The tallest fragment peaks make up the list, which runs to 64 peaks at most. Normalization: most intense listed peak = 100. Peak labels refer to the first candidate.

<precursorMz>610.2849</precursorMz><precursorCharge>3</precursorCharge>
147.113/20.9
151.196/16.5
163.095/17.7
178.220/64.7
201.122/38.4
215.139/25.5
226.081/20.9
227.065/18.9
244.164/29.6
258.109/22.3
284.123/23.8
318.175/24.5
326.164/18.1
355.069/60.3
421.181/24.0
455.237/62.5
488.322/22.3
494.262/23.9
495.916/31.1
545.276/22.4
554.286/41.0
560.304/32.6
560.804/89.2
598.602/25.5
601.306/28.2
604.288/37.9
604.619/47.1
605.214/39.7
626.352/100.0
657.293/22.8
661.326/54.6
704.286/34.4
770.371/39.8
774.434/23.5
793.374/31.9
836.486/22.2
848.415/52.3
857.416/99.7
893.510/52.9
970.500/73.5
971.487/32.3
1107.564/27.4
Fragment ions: y1 (147.11), y3 (318.18), y4 (455.24), y6 (657.29), y7 (770.37), y8 (857.42), y9 (970.50), y10 (1107.56), y10 2+ (554.29), y12 2+ (661.33), y14 2+ (793.37), y10-H2O 2+ (545.28), b2-H2O (226.08), b2-NH3 (227.07), b5-H2O (605.21), b6-H2O (704.29), b7-H2O 2+ (421.18), precursor-H2O 3+ (604.29), precursor-NH3 3+ (604.62), internal LS (201.12)
Candidate: QDTYDVHLSLSDHGNK (confidence 0.99)
PTMs: none
Formula: C77H117N23O29
Monoisotopic mass: 1827.8388 Da
Mass error: -3.2 ppm
Bond coverage: 10 of 15
Protein: Cadherin-3 (CDH3, P22223)
Protein positions: 612-627
Precursor neutral mass: 1827.833 Da

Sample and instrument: Sample organism: Homo sapiens. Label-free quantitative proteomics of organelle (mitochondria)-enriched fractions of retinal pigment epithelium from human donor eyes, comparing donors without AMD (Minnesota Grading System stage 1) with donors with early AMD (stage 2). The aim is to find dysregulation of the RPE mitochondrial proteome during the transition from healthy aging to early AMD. Digest: trypsin. MS used: Orbitrap Fusion Lumos.